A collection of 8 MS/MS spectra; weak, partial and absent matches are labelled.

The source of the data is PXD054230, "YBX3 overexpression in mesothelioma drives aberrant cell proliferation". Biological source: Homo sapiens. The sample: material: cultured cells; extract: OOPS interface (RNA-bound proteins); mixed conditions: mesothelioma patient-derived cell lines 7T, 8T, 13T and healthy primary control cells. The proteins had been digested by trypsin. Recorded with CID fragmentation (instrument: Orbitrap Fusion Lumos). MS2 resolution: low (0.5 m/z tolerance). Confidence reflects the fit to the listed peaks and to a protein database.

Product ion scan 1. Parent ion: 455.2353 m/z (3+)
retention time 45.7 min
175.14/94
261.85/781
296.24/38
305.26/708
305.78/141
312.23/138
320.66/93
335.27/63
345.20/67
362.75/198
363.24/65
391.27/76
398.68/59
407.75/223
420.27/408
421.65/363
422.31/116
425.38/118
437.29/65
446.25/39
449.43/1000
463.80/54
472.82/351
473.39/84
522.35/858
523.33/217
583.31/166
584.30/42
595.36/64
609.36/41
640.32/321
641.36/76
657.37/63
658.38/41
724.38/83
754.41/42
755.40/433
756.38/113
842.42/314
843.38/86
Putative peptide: [+304.2071]-DYGN[+0.9840]SPLHR, 99%
Theoretical neutral mass: 1362.6853 Da
Measured neutral mass: 1362.684 Da
Fragment ions:
175.14/94 [y1]
261.85/781 [y4++]
296.24/38 [y5-H2O++]
305.26/708 [y5++]
305.78/141 [unassigned]
312.23/138 [y2]
320.66/93 [b3++]
335.27/63 [unassigned]
345.20/67 [unassigned]
362.75/198 [y6++]
363.24/65 [unassigned]
391.27/76 [y7++]
398.68/59 [unassigned]
407.75/223 [unassigned]
420.27/408 [b1]
421.65/363 [b5++]
422.31/116 [unassigned]
425.38/118 [y3]
437.29/65 [unassigned]
446.25/39 [unassigned]
449.43/1000 [p-H2O+++]
463.80/54 [y8-H2O++]
472.82/351 [y8++]
473.39/84 [unassigned]
522.35/858 [y4]
523.33/217 [y4 isotope]
583.31/166 [b2]
584.30/42 [b2 isotope]
595.36/64 [b8++]
609.36/41 [y5]
640.32/321 [b3]
641.36/76 [b3 isotope]
657.37/63 [unassigned]
658.38/41 [unassigned]
724.38/83 [y6]
754.41/42 [unassigned]
755.40/433 [b4]
756.38/113 [b4 isotope]
842.42/314 [b5]
843.38/86 [b5 isotope]

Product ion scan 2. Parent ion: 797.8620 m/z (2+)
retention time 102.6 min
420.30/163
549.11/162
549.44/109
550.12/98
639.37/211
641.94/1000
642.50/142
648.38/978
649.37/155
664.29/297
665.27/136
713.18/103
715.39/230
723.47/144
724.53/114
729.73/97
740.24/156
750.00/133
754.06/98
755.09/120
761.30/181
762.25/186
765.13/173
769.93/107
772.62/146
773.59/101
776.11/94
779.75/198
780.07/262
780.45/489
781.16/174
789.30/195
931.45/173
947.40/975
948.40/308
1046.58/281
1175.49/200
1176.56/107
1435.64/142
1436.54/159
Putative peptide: [+304.2071]-DLDAPDDVDFF with a sodium ion in place of a proton (+21.982 Da); the site is not settled, 85%
Measured neutral mass: 1593.709 Da
Fragment ions:
420.30/163 [b1]
549.11/162 [y4]
549.44/109 [unassigned]
550.12/98 [unassigned]
639.37/211 [unassigned]
641.94/1000 [unassigned]
642.50/142 [unassigned]
648.38/978 [b3]
649.37/155 [b3 isotope]
664.29/297 [y5]
665.27/136 [y5 isotope]
713.18/103 [unassigned]
715.39/230 [unassigned]
723.47/144 [unassigned]
724.53/114 [unassigned]
729.73/97 [unassigned]
740.24/156 [unassigned]
750.00/133 [unassigned]
754.06/98 [unassigned]
755.09/120 [unassigned]
761.30/181 [y6-H2O]
762.25/186 [unassigned]
765.13/173 [unassigned]
769.93/107 [unassigned]
772.62/146 [unassigned]
773.59/101 [unassigned]
776.11/94 [unassigned]
779.75/198 [unassigned]
780.07/262 [unassigned]
780.45/489 [unassigned]
781.16/174 [unassigned]
789.30/195 [unassigned]
931.45/173 [b6]
947.40/975 [y8]
948.40/308 [y8 isotope]
1046.58/281 [b7]
1175.49/200 [y10]
1176.56/107 [y10 isotope]
1435.64/142 [unassigned]
1436.54/159 [unassigned]

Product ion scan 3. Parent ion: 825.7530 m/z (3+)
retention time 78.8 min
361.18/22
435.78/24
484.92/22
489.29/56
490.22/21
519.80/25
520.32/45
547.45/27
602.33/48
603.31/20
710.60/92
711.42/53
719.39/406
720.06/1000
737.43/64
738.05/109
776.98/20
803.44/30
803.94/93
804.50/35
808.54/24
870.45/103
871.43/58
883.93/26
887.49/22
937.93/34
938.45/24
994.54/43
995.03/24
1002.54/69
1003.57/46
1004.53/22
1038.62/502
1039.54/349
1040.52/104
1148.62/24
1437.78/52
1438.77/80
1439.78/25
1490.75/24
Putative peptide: [+304.2071]-EIYC[+57.0215]PAPPQIDN[+0.9840]GIIQGER, 90%
Theoretical neutral mass: 2474.2436 Da
Measured neutral mass: 2474.237 Da
Fragment ions:
361.18/22 [y3]
435.78/24 [unassigned]
484.92/22 [unassigned]
489.29/56 [y4]
490.22/21 [y4 isotope]
519.80/25 [unassigned]
520.32/45 [unassigned]
547.45/27 [b2]
602.33/48 [y5]
603.31/20 [y5 isotope]
710.60/92 [y13-H2O++ or b3]
711.42/53 [unassigned]
719.39/406 [y13++]
720.06/1000 [unassigned]
737.43/64 [b10++]
738.05/109 [unassigned]
776.98/20 [unassigned]
803.44/30 [y15++]
803.94/93 [unassigned]
804.50/35 [unassigned]
808.54/24 [unassigned]
870.45/103 [b4]
871.43/58 [b4 isotope]
883.93/26 [unassigned]
887.49/22 [y8]
937.93/34 [unassigned]
938.45/24 [unassigned]
994.54/43 [unassigned]
995.03/24 [unassigned]
1002.54/69 [y9]
1003.57/46 [y9 isotope]
1004.53/22 [unassigned]
1038.62/502 [b6]
1039.54/349 [b6 isotope]
1040.52/104 [unassigned]
1148.62/24 [unassigned]
1437.78/52 [y13]
1438.77/80 [unassigned]
1439.78/25 [unassigned]
1490.75/24 [unassigned]

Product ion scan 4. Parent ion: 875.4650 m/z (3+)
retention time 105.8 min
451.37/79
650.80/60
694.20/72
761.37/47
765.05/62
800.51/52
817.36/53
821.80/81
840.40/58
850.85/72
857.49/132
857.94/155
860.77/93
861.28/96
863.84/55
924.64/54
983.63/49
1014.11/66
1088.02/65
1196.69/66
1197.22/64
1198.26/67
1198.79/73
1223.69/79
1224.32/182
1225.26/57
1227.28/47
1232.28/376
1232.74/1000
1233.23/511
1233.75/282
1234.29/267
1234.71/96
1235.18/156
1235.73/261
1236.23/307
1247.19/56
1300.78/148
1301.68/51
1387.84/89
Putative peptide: not identified
Measured neutral mass: 2623.373 Da

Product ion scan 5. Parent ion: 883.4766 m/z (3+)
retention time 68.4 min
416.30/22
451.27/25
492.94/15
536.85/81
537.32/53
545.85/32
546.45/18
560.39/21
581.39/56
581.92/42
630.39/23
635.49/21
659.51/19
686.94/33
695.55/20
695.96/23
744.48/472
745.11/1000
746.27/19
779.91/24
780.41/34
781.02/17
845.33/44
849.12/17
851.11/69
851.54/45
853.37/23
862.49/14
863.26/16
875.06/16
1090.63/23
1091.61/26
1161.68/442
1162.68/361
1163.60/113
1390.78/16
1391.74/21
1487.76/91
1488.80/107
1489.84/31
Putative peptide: [+304.2071]-SPAVATSTAAPPPPSS[+79.9663]PLPSK[+304.2071], 70%; else [+304.2071]-SPAVATSTAAPPPPS[+79.9663]SPLPSK[+304.2071], 15%
Measured neutral mass: 2647.408 Da
Fragment ions (top candidate):
416.30/22 [b6++]
451.27/25 [y1]
492.94/15 [unassigned]
536.85/81 [b9-H2O++]
537.32/53 [unassigned]
545.85/32 [b9++]
546.45/18 [unassigned]
560.39/21 [b3]
581.39/56 [b10++]
581.92/42 [unassigned]
630.39/23 [unassigned]
635.49/21 [y3]
659.51/19 [unassigned]
686.94/33 [y10-H2O++]
695.55/20 [y11-H3PO4++]
695.96/23 [unassigned]
744.48/472 [y11++]
745.11/1000 [unassigned]
746.27/19 [unassigned]
779.91/24 [unassigned]
780.41/34 [y12++]
781.02/17 [unassigned]
845.33/44 [unassigned]
849.12/17 [unassigned]
851.11/69 [unassigned]
851.54/45 [unassigned]
853.37/23 [b16-H3PO4++]
862.49/14 [unassigned]
863.26/16 [unassigned]
875.06/16 [unassigned]
1090.63/23 [b9]
1091.61/26 [unassigned]
1161.68/442 [b10]
1162.68/361 [b10 isotope]
1163.60/113 [unassigned]
1390.78/16 [y10]
1391.74/21 [unassigned]
1487.76/91 [y11]
1488.80/107 [unassigned]
1489.84/31 [unassigned]

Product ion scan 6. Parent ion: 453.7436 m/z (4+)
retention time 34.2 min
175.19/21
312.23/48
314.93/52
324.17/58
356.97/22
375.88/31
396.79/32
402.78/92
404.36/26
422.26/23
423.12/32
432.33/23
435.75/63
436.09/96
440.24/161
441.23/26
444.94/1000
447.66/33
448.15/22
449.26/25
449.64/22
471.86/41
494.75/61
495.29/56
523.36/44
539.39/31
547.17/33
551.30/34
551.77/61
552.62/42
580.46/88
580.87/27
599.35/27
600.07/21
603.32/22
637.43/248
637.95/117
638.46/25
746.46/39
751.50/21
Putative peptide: [+304.2071]-GSR[+28.0313]GNPSGGGNVQHR, 85%
Theoretical neutral mass: 1810.9471 Da
Measured neutral mass: 1810.945 Da
Fragment ions:
175.19/21 [y1]
312.23/48 [y2]
314.93/52 [unassigned]
324.17/58 [unassigned]
356.97/22 [unassigned]
375.88/31 [unassigned]
396.79/32 [unassigned]
402.78/92 [b5++]
404.36/26 [unassigned]
422.26/23 [unassigned]
423.12/32 [unassigned]
432.33/23 [unassigned]
435.75/63 [unassigned]
436.09/96 [unassigned]
440.24/161 [y3]
441.23/26 [y3 isotope]
444.94/1000 [unassigned]
447.66/33 [unassigned]
448.15/22 [unassigned]
449.26/25 [b2]
449.64/22 [unassigned]
471.86/41 [unassigned]
494.75/61 [unassigned]
495.29/56 [unassigned]
523.36/44 [b8++]
539.39/31 [y4]
547.17/33 [unassigned]
551.30/34 [unassigned]
551.77/61 [unassigned]
552.62/42 [unassigned]
580.46/88 [b10++]
580.87/27 [unassigned]
599.35/27 [unassigned]
600.07/21 [unassigned]
603.32/22 [unassigned]
637.43/248 [b11++]
637.95/117 [unassigned]
638.46/25 [unassigned]
746.46/39 [unassigned]
751.50/21 [unassigned]

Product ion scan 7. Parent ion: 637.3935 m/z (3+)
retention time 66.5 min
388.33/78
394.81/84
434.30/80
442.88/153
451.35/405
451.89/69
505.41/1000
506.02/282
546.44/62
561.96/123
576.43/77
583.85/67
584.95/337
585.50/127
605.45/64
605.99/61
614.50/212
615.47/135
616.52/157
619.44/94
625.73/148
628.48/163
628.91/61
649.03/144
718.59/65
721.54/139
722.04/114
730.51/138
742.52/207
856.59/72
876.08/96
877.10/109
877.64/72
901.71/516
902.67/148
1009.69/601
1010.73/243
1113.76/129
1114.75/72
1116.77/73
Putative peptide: LNQLK[+304.2071]PGLQYK[+304.2071], 98%
Theoretical neutral mass: 1909.1646 Da
Measured neutral mass: 1909.159 Da
Fragment ions:
388.33/78 [unassigned]
394.81/84 [unassigned]
434.30/80 [y1-NH3]
442.88/153 [unassigned]
451.35/405 [y1]
451.89/69 [unassigned]
505.41/1000 [y6++]
506.02/282 [unassigned]
546.44/62 [unassigned]
561.96/123 [y9+++]
576.43/77 [unassigned]
583.85/67 [unassigned]
584.95/337 [b8++]
585.50/127 [unassigned]
605.45/64 [unassigned]
605.99/61 [unassigned]
614.50/212 [y2]
615.47/135 [unassigned]
616.52/157 [unassigned]
619.44/94 [unassigned]
625.73/148 [unassigned]
628.48/163 [unassigned]
628.91/61 [unassigned]
649.03/144 [b9++]
718.59/65 [unassigned]
721.54/139 [y7++ or b10-H2O++]
722.04/114 [unassigned]
730.51/138 [b10++]
742.52/207 [y3]
856.59/72 [unassigned]
876.08/96 [unassigned]
877.10/109 [unassigned]
877.64/72 [unassigned]
901.71/516 [b5]
902.67/148 [b5 isotope]
1009.69/601 [y6]
1010.73/243 [y6 isotope]
1113.76/129 [unassigned]
1114.75/72 [unassigned]
1116.77/73 [unassigned]

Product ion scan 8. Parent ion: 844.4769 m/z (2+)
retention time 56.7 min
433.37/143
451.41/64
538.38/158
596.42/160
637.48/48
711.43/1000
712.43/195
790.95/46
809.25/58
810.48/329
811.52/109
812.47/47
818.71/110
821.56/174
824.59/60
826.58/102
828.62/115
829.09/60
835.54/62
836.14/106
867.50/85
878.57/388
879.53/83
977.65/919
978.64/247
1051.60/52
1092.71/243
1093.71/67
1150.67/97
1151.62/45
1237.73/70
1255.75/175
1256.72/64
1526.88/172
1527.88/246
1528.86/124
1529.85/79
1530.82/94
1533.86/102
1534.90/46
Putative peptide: [+304.2071]-QYN[+0.9840]VGPSVSK[+304.2071], 99%
Theoretical neutral mass: 1686.9438 Da
Measured neutral mass: 1686.939 Da
Fragment ions:
433.37/143 [b1]
451.41/64 [y1]
538.38/158 [y2]
596.42/160 [b2]
637.48/48 [y3]
711.43/1000 [b3]
712.43/195 [b3 isotope]
790.95/46 [unassigned]
809.25/58 [unassigned]
810.48/329 [b4]
811.52/109 [b4 isotope]
812.47/47 [unassigned]
818.71/110 [unassigned]
821.56/174 [y5]
824.59/60 [unassigned]
826.58/102 [unassigned]
828.62/115 [unassigned]
829.09/60 [unassigned]
835.54/62 [p-H2O++]
836.14/106 [unassigned]
867.50/85 [b5]
878.57/388 [y6]
879.53/83 [y6 isotope]
977.65/919 [y7]
978.64/247 [y7 isotope]
1051.60/52 [b7]
1092.71/243 [y8]
1093.71/67 [y8 isotope]
1150.67/97 [b8]
1151.62/45 [b8 isotope]
1237.73/70 [unassigned]
1255.75/175 [y9]
1256.72/64 [y9 isotope]
1526.88/172 [unassigned]
1527.88/246 [unassigned]
1528.86/124 [unassigned]
1529.85/79 [unassigned]
1530.82/94 [unassigned]
1533.86/102 [unassigned]
1534.90/46 [unassigned]